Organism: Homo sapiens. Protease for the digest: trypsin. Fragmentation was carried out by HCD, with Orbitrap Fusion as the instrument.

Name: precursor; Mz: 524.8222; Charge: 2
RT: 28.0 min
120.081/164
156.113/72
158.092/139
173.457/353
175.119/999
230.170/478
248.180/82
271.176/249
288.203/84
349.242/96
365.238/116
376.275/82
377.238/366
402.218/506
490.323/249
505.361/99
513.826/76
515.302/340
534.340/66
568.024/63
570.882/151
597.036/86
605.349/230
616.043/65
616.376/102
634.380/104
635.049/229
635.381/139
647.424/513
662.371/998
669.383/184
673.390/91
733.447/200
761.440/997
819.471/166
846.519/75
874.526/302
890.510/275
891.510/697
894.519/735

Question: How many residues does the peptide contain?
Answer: The peptide has 7 residues.

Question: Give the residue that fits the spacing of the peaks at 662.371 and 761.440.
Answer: Difference 99.069, in line with valine (V) (residue mass 99.068).

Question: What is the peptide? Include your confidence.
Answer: {"[+229.1629]-GDLFVLR": 0.98}

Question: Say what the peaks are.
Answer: 120.08: imm(F); 158.09: y1-NH3; 175.12: y1; 230.17: cleaved tag; 271.18: y2-NH3; 288.20: y2; 402.22: b2; 515.30: b3; 534.34: y4; 634.38: a4; 647.42: y5; 662.37: b4; 733.45: a5; 761.44: b5; 874.53: b6

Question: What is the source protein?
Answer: Cilia- and flagella-associated protein 251 (CFAP251, Q8TBY9), residues 571 to 577.